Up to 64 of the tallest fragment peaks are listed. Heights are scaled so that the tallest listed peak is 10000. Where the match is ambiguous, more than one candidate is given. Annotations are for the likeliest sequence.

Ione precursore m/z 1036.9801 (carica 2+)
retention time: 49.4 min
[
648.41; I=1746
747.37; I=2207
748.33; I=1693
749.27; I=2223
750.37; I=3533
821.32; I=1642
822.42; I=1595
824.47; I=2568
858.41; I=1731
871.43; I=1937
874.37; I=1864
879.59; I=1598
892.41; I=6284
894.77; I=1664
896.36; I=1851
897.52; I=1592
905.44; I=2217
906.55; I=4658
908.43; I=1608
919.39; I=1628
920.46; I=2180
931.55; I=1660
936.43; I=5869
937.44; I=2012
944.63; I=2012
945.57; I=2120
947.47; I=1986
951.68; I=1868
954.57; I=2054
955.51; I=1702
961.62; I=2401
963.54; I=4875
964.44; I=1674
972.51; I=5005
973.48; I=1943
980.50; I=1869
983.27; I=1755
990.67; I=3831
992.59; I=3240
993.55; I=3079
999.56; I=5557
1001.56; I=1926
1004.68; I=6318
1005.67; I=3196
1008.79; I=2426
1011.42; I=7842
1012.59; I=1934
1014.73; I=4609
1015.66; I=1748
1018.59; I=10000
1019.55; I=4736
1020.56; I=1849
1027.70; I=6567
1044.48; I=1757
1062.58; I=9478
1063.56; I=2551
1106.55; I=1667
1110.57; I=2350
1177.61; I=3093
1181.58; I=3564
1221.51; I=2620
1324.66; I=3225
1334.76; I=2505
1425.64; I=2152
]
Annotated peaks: 648.41 = y5+, 749.27 = y6+ +T, 896.36 = y7+ +F, 1011.42 = y8+ +D, 1110.57 = y9+ +V, 1181.58 = y10+ +A, 879.59 = y15++, 972.51 = y17++ +SV, 892.41 = b8+, 963.54 = b9+ +A, 1062.58 = b10+ +V, 1177.61 = b11+ +D, 1324.66 = b12+ +F, 1425.64 = b13+ +T, 906.55 = b16++ +QEE, 999.56 = b17++ +W, 874.37 = b8-H2O+, 945.57 = b9-H2O+, 1044.48 = b10-H2O+, 1027.70 = p-H2O++, 964.44 = b9+ 13C, 1012.59 = y8+ 13C, 1063.56 = b10+ 13C
Peptide: ESVSFKDVAVDFTQEEWG
Reliability: 0.99
PTMs: none
Chemical formula: C93H133N21O33
Error: +3.9 ppm
Intensity explained: 44%
Bond coverage: 10 of 17
Precursor neutral mass: 2071.946 Da
Cleavage: one end was not made by the enzyme

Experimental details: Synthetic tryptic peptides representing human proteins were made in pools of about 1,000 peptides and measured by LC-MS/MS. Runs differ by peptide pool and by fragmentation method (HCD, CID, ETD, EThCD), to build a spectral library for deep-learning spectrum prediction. Conditions of this sample: run type: standard; material: synthetic tryptic peptide pool. Fragmentation by CID; spectra measured on Orbitrap Fusion ETD. Expect fragment mass errors of up to 0.5 m/z. The peptides are synthetic standards.